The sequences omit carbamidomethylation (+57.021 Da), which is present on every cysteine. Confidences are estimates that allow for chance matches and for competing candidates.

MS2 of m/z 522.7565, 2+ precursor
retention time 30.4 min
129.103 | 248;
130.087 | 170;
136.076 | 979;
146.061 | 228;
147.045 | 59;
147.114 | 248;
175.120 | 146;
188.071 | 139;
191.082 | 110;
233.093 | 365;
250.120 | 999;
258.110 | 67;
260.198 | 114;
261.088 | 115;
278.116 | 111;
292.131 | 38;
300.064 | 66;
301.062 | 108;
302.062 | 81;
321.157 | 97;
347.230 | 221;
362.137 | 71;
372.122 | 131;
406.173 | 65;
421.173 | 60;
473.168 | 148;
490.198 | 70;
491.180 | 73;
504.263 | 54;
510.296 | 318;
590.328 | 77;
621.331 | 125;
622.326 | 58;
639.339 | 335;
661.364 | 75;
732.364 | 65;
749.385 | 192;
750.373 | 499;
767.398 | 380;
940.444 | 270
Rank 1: NYQEYSIK
P(correct): 99%
Modified residues: none | Elemental formula: C47H69N11O16 | Calculated monoisotopic mass: 1043.4924 Da | Intensity explained: 68% | Source protein: Leucine-rich repeat-containing protein 36 (LRRC36, Q1X8D7) | Stretches of unproven order: N1-Y2
Ion assignments: {"147.11": "y1", "260.20": "y2", "347.23": "y3", "510.30": "y4", "639.34": "y5", "767.40": "y6", "278.12": "b2", "406.17": "b3", "129.10": "y1-H2O", "130.09": "y1-NH3", "621.33": "y5-H2O", "749.39": "y6-H2O", "750.37": "y6-NH3", "261.09": "b2-NH3", "250.12": "a2", "258.11": "int(QE)", "292.13": "int(YQ)", "421.17": "int(YQE)", "136.08": "Y immonium"}

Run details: This sample is of Homo sapiens origin. Digestion: trypsin. Fragmentation | HCD.